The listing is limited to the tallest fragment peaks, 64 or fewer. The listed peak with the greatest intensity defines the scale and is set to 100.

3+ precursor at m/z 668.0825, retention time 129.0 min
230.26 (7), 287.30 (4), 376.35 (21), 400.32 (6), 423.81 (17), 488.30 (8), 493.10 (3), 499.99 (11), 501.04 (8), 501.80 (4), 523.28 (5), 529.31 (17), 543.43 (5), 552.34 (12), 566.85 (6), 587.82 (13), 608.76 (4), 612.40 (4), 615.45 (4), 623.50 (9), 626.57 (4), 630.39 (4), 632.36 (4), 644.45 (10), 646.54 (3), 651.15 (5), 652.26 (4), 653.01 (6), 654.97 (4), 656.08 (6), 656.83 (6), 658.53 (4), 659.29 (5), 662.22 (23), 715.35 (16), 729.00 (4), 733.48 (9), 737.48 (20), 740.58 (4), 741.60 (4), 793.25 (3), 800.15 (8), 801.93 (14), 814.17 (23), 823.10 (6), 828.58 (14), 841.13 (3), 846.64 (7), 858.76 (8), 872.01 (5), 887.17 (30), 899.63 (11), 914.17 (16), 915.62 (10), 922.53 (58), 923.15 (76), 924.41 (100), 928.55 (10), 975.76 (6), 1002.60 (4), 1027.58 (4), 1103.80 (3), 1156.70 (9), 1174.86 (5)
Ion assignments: 287.30 = b1+, 376.35 = y1+, 400.32 = b2+, 423.81 = y3++, 529.31 = b3+, 552.34 = y5++, 587.82 = y6++, 644.45 = y7++, 662.22 = parent-H2O+++, 715.35 = b4+, 733.48 = y2+, 737.48 = y8++, 801.93 = y9++, 814.17 = b10++, 828.58 = b5+, 846.64 = y3+, 858.76 = y10++, 899.63 = b6+, 975.76 = y4+, 1027.58 = b7+, 1103.80 = y5+, 1156.70 = b8+, 1174.86 = y6+
First choice: (+229.16)-GLEWLAQELK(+229.16)K(+229.16) - 99%
Mods: a TMT 6/10/11-plex tag on the N-terminus, a TMT 6/10/11-plex tag on K10 and a TMT 6/10/11-plex tag on K11; Elemental formula: C85[13C]12H159N18[15N]3O23; Precursor mass error: +1.3 ppm; Matched intensity: 36%; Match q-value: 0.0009; Observed mass: 2001.226 Da; Termini: one end was not made by the enzyme

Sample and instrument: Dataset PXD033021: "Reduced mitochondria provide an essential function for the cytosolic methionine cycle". The sample analysed here came from Paratrimastix pyriformis. Recorded for this sample: material: cells; tmt channels: differential centrifugation subcellular fractions (LOPIT). Protease for the digest: trypsin. Spectra were acquired by CID fragmentation; the instrument was Orbitrap Fusion. Fragment tolerance: 0.5 m/z.